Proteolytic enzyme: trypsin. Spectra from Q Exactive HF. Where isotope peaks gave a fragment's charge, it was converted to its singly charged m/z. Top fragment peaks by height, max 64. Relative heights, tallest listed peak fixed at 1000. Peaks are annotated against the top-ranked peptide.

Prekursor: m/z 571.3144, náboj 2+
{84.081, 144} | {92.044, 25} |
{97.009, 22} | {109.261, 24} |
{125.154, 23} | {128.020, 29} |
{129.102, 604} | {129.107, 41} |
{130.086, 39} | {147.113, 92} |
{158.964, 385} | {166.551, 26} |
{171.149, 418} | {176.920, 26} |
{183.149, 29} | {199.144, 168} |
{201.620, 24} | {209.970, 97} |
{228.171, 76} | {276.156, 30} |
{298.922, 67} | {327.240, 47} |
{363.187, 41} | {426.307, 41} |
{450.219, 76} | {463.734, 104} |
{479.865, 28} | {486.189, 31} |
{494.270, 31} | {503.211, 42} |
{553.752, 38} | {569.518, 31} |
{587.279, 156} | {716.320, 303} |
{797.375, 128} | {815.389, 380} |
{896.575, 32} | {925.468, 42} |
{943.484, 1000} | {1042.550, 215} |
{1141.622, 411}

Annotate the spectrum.
y1 at 147.113; y2 at 276.156; y3 at 363.187; y4 at 450.219; y5 at 587.279; y6 at 716.320; y7 at 815.389; y8 at 943.484; y9 at 1042.550; b2 at 199.144; b3 at 327.240; b4 at 426.307; y1-H2O at 129.102; y1-NH3 at 130.086; y7-H2O at 797.375; y8-H2O at 925.468; y8-NH3++ at 463.734; a2 at 171.149; p at 1141.622; int VK at 228.171; int KVEH at 494.270; imm. K-NH3 at 84.081

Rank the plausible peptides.
1) VVKVEHSSEK (very high)

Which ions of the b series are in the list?
b2, b3 and b4.

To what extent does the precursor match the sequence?
With a calculated m/z of 571.3142, the error comes to +0.3 ppm.

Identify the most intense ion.
The peak at m/z 943.484 is y8: the last 8 residues (KVEHSSEK), charge 1+.